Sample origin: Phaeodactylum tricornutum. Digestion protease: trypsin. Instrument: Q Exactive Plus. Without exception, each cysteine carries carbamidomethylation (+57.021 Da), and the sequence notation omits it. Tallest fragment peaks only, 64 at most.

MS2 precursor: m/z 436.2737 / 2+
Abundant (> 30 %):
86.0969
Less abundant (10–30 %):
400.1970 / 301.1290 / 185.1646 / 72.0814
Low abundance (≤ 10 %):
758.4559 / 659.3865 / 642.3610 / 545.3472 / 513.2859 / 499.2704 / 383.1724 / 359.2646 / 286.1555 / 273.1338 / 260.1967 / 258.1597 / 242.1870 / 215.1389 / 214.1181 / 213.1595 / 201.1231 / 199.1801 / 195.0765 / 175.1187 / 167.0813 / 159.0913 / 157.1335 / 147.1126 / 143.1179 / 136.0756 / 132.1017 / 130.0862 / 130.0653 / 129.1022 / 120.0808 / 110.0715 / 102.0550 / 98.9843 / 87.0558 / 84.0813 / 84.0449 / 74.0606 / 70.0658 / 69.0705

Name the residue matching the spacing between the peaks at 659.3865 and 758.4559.
The difference is 99.0694, which corresponds to valine (V), residue mass 99.0684.

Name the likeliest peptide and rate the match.
- IVNWVLK 99%

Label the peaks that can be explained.
immonium L/I = 86.0969, a2+ = 185.1646, immonium V = 72.0814, VNW internal = 400.1970, NW internal = 301.1290, y1-H2O+ = 129.1022, y1+ = 147.1126, immonium K-NH3 = 84.0813, y2+ = 260.1967, y5+ = 659.3865, y6+ = 758.4559, NW-CO internal = 273.1338, b2+ = 213.1595, y3+ = 359.2646, immonium W = 159.0913, y1-NH3+ = 130.0862, VN internal = 214.1181, y4+ = 545.3472, WV internal = 286.1555, y2-H2O+ = 242.1870, immonium N = 87.0558, b4+ = 513.2859, y5-NH3+ = 642.3610, WV-CO internal = 258.1597

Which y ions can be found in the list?
y1, y2, y3, y4, y5 and y6.

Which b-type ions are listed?
b2 and b4.

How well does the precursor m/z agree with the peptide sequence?
theoretical_mz=436.2736; error=+0.1 ppm.

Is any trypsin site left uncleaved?
Missed cleavages: none.